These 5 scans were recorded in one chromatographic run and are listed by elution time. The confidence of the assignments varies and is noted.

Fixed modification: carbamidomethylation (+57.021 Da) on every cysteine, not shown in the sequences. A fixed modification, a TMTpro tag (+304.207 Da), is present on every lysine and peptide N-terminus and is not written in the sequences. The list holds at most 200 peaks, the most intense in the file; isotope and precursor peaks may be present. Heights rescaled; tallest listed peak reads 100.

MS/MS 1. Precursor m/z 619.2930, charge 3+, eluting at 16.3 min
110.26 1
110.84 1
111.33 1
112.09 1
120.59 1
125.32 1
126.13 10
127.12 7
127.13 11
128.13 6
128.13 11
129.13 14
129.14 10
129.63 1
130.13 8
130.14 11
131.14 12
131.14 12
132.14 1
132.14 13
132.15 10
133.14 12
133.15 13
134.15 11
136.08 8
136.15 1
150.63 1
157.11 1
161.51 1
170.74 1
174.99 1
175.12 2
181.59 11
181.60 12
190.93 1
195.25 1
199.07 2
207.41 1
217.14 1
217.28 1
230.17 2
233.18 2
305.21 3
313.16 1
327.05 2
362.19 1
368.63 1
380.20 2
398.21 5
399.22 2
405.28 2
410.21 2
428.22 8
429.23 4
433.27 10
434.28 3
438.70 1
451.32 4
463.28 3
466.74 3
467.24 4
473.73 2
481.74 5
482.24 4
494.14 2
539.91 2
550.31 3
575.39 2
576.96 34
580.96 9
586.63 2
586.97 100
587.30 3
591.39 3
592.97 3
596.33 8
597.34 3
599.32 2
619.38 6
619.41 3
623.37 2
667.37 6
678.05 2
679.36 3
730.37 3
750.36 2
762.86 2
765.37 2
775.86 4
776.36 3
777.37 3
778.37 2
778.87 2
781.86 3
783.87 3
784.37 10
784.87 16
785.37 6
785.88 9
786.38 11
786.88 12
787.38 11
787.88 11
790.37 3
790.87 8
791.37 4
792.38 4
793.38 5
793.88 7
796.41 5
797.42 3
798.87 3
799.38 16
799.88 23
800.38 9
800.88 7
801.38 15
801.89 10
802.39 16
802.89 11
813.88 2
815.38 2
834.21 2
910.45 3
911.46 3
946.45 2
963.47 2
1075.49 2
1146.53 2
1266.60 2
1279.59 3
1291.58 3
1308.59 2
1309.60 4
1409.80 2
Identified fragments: reporter (129.13); reporter (133.15); reporter (132.14); reporter (131.14); reporter (131.14); reporter (133.14); reporter (130.14); reporter (128.13); reporter (127.13); reporter (134.15); reporter (129.14); reporter (126.13); b1 (433.27); reporter (132.15); immonium Y (136.08); y4-H3PO4 (428.22); reporter (130.13); b2 (596.33); reporter (127.12); reporter (128.13); b3 (667.37); b4 (796.41); y8-H3PO4++ (481.74); y8-H3PO4++ iso1 (482.24); y4-H3PO4 iso1 (429.23); b4 iso1 (797.42); b2 iso1 (597.34); b5 (910.45); b1 iso1 (434.28); whole tag (305.21); b5 iso1 (911.46); a1 (405.28); precursor-H3PO4+++ (586.63); y1 (175.12); immonium R-NH3 (112.09); y1-H2O (157.11); reporter (132.14)
Candidates, best first:
  QYAENYTRPS[Phospho]SR (confidence 45%)
  QYAENYTRPSS[Phospho]R (confidence 40%)
  QYAENYT[Phospho]RPSSR (confidence 5%)
The doubt is over which residue is modified.
Protein: Leucine-rich repeat flightless-interacting protein 2 (Lrrfip2, Q91WK0)
Measured neutral mass: 1854.857 Da

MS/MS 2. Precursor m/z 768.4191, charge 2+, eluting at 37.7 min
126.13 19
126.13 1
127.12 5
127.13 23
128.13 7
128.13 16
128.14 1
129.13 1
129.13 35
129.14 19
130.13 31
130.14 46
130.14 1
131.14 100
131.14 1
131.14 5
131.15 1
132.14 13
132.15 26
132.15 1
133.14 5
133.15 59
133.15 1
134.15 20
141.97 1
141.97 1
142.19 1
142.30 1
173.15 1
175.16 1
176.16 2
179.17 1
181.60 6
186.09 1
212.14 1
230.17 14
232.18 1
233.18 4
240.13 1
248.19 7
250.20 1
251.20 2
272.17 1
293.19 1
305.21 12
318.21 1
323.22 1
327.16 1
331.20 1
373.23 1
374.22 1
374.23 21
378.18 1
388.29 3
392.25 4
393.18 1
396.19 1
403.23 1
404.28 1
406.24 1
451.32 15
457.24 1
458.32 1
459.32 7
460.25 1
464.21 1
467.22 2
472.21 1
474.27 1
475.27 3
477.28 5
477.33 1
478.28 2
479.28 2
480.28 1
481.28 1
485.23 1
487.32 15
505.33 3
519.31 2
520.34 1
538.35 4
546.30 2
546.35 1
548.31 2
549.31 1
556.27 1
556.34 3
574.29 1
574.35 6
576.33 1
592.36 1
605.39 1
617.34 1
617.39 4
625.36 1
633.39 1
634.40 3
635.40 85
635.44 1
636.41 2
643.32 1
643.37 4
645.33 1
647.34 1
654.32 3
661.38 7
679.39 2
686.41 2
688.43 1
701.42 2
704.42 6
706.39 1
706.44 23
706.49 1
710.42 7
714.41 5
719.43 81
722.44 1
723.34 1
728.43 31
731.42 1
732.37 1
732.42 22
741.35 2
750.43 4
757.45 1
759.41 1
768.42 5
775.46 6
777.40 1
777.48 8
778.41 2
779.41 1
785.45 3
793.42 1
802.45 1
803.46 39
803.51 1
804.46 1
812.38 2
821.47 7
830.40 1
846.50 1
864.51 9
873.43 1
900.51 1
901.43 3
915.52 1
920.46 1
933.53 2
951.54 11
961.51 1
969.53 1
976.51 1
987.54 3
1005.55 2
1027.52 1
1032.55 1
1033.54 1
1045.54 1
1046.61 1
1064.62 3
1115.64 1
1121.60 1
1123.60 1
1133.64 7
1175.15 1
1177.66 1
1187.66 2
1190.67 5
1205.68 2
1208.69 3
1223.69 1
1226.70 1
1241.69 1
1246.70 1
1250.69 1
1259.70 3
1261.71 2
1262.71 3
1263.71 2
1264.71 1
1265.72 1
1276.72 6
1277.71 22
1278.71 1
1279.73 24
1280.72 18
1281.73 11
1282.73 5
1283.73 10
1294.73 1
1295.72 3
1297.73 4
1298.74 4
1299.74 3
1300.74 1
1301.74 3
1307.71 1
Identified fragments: reporter (131.14); y3 (635.40); precursor-H3PO4++ (719.43); reporter (133.15); reporter (130.14); b6-H3PO4 (803.46); reporter (129.13); reporter (130.13); reporter (132.15); y4 (706.44); reporter (127.13); b5-H3PO4 (732.42); reporter (134.15); reporter (126.13); reporter (129.14); reporter (128.13); y1 (451.32); b2-H3PO4 (487.32); reporter (132.14); whole tag (305.21); y7 (951.54); y6 (864.51); y5 (777.48); b4-H3PO4 (661.38); reporter (128.13); b3-H3PO4 (574.35); reporter (127.12); precursor++ (768.42); reporter (133.14); reporter (131.14); y2 (538.35); y3-H2O (617.39); y8 (1064.62); b8-H3PO4 (987.54); b3-H2O (654.32); b6 (901.43); y3 iso1 (636.41); b5-H2O (812.38); y7-H2O (933.53); b4-H2O (741.35); b6-H3PO4 iso1 (804.46); y6-H2O (846.50); b1 (472.21); reporter (131.14); precursor-H2O++ (759.41); b5 (830.40); reporter (133.15); int SAAP (327.16); y4-H2O (688.43); reporter (128.14); int AAP (240.13); y2-H2O (520.34); reporter (126.13); reporter (130.14); reporter (132.15); y8-H2O (1046.61); b7-H3PO4 (900.51); a6 (873.43); reporter (131.15); reporter (129.13)
Candidates, best first:
  S[Phospho]ISSAAPSK (confidence 99%)
Modifications: phosphorylation on S1
Elemental formula: C51[13C]14H113N12[15N]4O23P
Protein: Caveolae-associated protein 4 (Cavin4, A2AMM0)
Measured neutral mass: 1534.824 Da

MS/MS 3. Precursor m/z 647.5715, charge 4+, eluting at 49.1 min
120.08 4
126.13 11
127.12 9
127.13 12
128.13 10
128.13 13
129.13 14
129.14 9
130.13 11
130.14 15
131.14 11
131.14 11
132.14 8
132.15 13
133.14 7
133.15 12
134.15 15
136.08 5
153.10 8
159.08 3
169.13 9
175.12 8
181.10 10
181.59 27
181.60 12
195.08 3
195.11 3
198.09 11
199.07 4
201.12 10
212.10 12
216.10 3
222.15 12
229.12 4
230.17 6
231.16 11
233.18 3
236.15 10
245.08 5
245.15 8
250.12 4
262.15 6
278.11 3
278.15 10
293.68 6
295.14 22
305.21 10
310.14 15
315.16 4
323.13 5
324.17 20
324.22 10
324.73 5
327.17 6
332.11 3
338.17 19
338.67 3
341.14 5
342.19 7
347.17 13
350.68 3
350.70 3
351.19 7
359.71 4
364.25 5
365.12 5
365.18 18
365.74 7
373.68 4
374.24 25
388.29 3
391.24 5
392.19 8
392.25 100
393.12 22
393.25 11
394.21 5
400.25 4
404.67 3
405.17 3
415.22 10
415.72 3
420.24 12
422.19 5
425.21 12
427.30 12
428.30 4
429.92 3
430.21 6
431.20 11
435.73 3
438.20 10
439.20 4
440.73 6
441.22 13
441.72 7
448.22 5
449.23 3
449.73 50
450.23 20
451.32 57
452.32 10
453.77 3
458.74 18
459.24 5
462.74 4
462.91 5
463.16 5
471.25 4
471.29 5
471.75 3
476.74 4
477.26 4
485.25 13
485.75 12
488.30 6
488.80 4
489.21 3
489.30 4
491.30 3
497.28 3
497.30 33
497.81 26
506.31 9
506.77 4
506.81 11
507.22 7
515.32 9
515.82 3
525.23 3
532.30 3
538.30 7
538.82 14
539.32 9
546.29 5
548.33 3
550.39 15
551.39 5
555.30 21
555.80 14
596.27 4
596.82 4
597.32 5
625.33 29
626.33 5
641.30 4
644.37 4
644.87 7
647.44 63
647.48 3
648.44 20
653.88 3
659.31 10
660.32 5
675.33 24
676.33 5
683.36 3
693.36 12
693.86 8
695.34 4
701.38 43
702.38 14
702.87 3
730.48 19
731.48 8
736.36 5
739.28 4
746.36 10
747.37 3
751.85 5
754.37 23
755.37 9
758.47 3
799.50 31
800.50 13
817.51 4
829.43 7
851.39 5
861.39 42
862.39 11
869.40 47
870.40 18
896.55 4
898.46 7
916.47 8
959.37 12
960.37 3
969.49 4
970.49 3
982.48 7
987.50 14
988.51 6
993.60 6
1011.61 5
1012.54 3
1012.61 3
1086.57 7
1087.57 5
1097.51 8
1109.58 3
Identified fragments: b1 (392.25); y1 (451.32); y5-NH3++ (449.73); b4 (701.38); int PNT[Phospho] (393.12); y7++ (555.30); y5-NH3++ iso1 (450.23); y4-H3PO4 (730.48); y2 (550.39); reporter (130.14); reporter (134.15); int PPD (310.14); b7 (987.50); b4 iso1 (702.38); y7++ iso1 (555.80); reporter (129.13); reporter (128.13); reporter (132.15); reporter (127.13); reporter (133.15); reporter (130.13); reporter (131.14); b1 iso1 (393.25); reporter (131.14); reporter (126.13); y7-H3PO4++ iso1 (506.81); whole tag (305.21); int PPDQ (438.20); reporter (128.13); y3++ (324.22); y1 iso1 (452.32); reporter (129.14); y7-H3PO4++ (506.31); reporter (127.12); y4-H3PO4 iso1 (731.48); reporter (132.14); b6 (916.47); y4-H3PO4++ (365.74); b8 (1086.57); reporter (133.14); b6-H2O (898.46); b5 (829.43); b7 iso1 (988.51); y8-H3PO4++ iso1 (597.32); b2-H2O (471.29); a1 (364.25); b8 iso1 (1087.57); int T[Phospho]PPS (463.16); int PDQ (341.14); y7-H3PO4 (1011.61); y3++ iso1 (324.73); y2 iso1 (551.39); b2 (489.30); int PPDQSA (596.27); int PPDQ iso1 (439.20); b7-H2O (969.49); y8-H3PO4++ (596.82); y6++ (506.77); y5-H3PO4 (817.51); int PPDQS (525.23); y7-H3PO4 iso1 (1012.61); y7 (1109.58); b4-H2O (683.36); y6 (1012.54)
Candidates, best first:
  SPPDQSAVPNT[Phospho]PPST[Phospho]PVK (confidence 95%)
Modifications: phosphorylation on T11 and phosphorylation on T15
Elemental formula: C95[13C]14H179N23[15N]4O40P2
Protein: Alpha-adducin (Add1, Q9QYC0)
Measured neutral mass: 2586.257 Da

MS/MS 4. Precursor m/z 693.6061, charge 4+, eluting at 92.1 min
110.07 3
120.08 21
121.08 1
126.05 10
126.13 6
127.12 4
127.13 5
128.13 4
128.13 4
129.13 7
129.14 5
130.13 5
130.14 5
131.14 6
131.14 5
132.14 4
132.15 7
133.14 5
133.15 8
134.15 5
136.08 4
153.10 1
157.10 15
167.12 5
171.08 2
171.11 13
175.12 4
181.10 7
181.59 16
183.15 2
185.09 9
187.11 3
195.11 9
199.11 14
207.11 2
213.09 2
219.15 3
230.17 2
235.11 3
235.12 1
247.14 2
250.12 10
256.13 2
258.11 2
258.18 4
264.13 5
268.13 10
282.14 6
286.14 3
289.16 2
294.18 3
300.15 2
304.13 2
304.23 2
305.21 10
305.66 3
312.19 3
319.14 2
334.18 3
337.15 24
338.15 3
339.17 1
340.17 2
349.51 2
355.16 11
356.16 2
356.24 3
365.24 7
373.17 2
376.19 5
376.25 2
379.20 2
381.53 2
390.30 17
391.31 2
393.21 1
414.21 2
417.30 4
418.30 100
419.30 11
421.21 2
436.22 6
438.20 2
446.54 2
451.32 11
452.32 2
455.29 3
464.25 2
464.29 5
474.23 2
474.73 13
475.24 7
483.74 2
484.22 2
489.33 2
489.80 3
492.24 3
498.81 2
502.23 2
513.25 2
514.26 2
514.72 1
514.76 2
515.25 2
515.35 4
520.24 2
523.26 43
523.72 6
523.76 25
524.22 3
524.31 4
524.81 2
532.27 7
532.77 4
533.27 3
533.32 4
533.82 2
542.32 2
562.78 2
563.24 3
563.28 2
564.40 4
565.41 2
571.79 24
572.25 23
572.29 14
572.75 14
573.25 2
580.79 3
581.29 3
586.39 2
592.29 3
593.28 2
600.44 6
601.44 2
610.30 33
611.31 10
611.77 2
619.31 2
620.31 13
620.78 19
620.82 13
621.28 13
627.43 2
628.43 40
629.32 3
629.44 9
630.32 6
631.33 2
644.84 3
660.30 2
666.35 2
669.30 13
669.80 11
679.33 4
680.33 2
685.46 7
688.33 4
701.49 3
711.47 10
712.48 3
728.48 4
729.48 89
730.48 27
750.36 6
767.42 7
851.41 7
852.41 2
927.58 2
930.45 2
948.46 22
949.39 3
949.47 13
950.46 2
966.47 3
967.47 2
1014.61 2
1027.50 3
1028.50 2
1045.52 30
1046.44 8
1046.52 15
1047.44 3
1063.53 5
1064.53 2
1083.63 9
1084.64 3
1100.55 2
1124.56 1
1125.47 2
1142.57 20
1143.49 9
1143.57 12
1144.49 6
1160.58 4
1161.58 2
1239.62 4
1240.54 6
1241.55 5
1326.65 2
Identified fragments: b1 (418.30); b4 (729.48); y10-H3PO4++ (523.26); b3 (628.43); y5 (610.30); y10-H3PO4 (1045.52); b4 iso1 (730.48); y10-H3PO4++ iso1 (523.76); y11-H3PO4++ (571.79); y10++ (572.25); y9-H3PO4 (948.46); immonium F (120.08); y11-H3PO4 (1142.57); y11++ (620.78); a1 (390.30); int SP-CO (157.10); y10-H3PO4 iso1 (1046.52); int TP (199.11); y10++ iso1 (572.75); y11-H3PO4++ iso1 (572.29); y9-H3PO4++ (474.73); y9-H3PO4 iso1 (949.47); int TP-CO (171.11); y12-H3PO4++ (620.31); y12++ (669.30); y12-H3PO4++ iso1 (620.82); y11++ iso1 (621.28); y11-H3PO4 iso1 (1143.57); b1 iso1 (419.30); y12++ iso1 (669.80); b4-H2O (711.47); whole tag (305.21); y5 iso1 (611.31); int PTS-H2O (268.13); y10 (1143.49); b3 iso1 (629.44); int SP (185.09); b8-H2O (1083.63); int PP (195.11); y9 (1046.44); reporter (133.15); reporter (129.13); int TP-H2O (181.10); y9-H3PO4++ iso1 (475.24); reporter (132.15); y8-H3PO4 (851.41); reporter (131.14); a3 (600.44); y9++ (523.72); y7-H3PO4 (750.36); y11 (1240.54); int SPP (282.14); reporter (126.13); y10 iso1 (1144.49); int PP-CO (167.12); reporter (127.13); reporter (130.14); int SPP-H2O (264.13); reporter (131.14); reporter (134.15); y11 iso1 (1241.55); reporter (130.13); y3 (376.19); reporter (129.14); reporter (133.14); reporter (128.13); reporter (127.12); reporter (132.14); b2 (515.35); y1 (175.12); y6-H3PO4 (679.33); y12-H3PO4 (1239.62); reporter (128.13); int SF (235.11); y9 iso1 (1047.44); b4-H2O iso1 (712.48); y5++ (305.66); int PIT (312.19); y10-H2O++ (563.24); int PIT-H2O (294.18); b8-H2O iso1 (1084.64); a4 (701.49); int VS (187.11); int FV-CO (219.15); int PTS (286.14); y9++ iso1 (524.22); y8 (949.39); immonium H (110.07); y5-H2O (592.29); int SFV (334.18); a1 iso1 (391.31); int SF-CO (207.11); y11-H2O++ (611.77); y8-H3PO4 iso1 (852.41); y10++ iso2 (573.25); b6 (927.58); y5-NH3 (593.28); int PTSS (373.17); y2 (289.16); int PTSSFV (619.31); int FV (247.14); y13-H3PO4 (1326.65); a3 iso1 (601.44); y12+++ (446.54); int PPPTA (464.25); b7 (1014.61); int SPPP (379.20); int PTSSF (520.24); y12-H2O++ (660.30); y4 (513.25); y6-H3PO4 iso1 (680.33); y9-H3PO4 iso2 (950.46); int SSFV (421.21); y10-H2O (1125.47); y6-H3PO4++ (340.17); int TPT (300.15); y9-H2O++ (514.72); int PPPT (393.21); immonium F iso1 (121.08); int PH (235.12)
Candidates, best first:
  IPITPTSSFVSPPPPTAS[Phospho]PHSNR (confidence 98%)
Modifications: phosphorylation on S18
Elemental formula: C115[13C]7H193N30[15N]2O39P
Protein: Interferon regulatory factor 2-binding protein 2 (Irf2bp2, E9Q1P8)
Measured neutral mass: 2770.395 Da

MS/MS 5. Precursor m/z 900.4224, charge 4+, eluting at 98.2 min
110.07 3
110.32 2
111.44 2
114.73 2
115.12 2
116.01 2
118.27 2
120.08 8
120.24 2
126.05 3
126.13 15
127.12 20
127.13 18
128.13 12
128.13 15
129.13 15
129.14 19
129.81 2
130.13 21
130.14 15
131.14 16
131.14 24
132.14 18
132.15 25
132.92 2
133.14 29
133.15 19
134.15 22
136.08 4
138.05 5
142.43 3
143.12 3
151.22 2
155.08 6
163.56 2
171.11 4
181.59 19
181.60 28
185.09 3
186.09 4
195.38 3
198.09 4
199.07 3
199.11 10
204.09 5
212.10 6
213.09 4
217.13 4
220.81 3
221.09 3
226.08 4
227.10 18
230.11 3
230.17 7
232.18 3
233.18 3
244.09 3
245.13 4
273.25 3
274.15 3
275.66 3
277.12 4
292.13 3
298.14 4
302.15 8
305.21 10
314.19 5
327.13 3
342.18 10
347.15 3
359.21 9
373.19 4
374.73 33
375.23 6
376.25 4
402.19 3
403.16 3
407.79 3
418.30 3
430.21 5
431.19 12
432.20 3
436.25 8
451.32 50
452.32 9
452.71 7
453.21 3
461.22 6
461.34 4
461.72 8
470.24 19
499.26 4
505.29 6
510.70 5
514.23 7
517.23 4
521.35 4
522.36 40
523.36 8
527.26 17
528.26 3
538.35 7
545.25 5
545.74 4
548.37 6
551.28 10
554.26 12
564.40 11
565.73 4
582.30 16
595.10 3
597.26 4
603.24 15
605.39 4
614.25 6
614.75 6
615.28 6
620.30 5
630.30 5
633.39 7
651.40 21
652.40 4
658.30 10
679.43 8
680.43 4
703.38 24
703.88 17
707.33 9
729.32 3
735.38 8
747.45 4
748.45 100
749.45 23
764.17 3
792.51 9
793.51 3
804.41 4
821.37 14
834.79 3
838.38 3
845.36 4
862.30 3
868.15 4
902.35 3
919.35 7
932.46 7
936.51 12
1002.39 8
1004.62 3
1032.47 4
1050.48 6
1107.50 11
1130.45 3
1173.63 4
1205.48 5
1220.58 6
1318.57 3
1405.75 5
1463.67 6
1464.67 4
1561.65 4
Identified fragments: y4 (748.45); y1 (451.32); y2 (522.36); y4++ (374.73); reporter (133.14); reporter (132.15); reporter (131.14); y10++ (703.38); y4 iso1 (749.45); reporter (134.15); reporter (130.13); y3 (651.40); reporter (127.12); int PPFQ (470.24); reporter (133.15); reporter (129.14); reporter (132.14); int PE (227.10); reporter (127.13); y10++ iso1 (703.88); int PPFQG (527.26); reporter (131.14); reporter (129.13); reporter (130.14); reporter (126.13); reporter (128.13); b5-H3PO4 (821.37); reporter (128.13); int PGFE (431.19); y6 (936.51); b8-H3PO4 (1107.50); int PPFQGM (658.30); b2 (551.28); int PPF (342.18); whole tag (305.21); int TP (199.11); b4-H3PO4 (707.33); y1 iso1 (452.32); immonium F (120.08); b1 (436.25); int PGF (302.15); b6-H2O (1002.39); y2 iso1 (523.36); b5 (919.35); y3-H2O (633.39); b11-H3PO4 (1463.67); y4++ iso1 (375.23); b7-H3PO4 (1050.48); b9-H3PO4 (1220.58); int PG (155.08); int NP (212.10); b8 (1205.48); int PFQG (430.21); y10 (1405.75); b3-H3PO4 (620.30); b11 (1561.65); int FE (277.12); int PF-CO (217.13); int PEA (298.14); b11-H3PO4 iso1 (1464.67); int EN-H2O (226.08); int PF (245.13); y3 iso1 (652.40); int GI (171.11); int QG (186.09); int PFQ (373.19); int PPFQG iso1 (528.26); b9 (1318.57); b7-H2O (1130.45); int EN (244.09); int GI-CO (143.12); int PGFE iso1 (432.20); int TQ (230.11)
Candidates, best first:
  MDS[Phospho]SNTQGIENPGFETTPPFQGMPEAK (confidence 70%)
  MDSS[Phospho]NTQGIENPGFETTPPFQGMPEAK (confidence 30%)
The doubt is over which residue is modified.
Protein: V-set immunoregulatory receptor (Vsir, A0A171EBK7)
Measured neutral mass: 3597.660 Da

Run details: Species sampled: Mus musculus. Conditions of this sample: strain: Collaborative Cross strains (mixed in multiplex); material: heart; treatment: fasted 6 hours; extract: Fe-NTA phosphopeptide enrichment; multiplexed samples: male and female mice of 58 Collaborative Cross strains plus pooled reference. The digest was prepared with trypsin. Precursors were fragmented using HCD.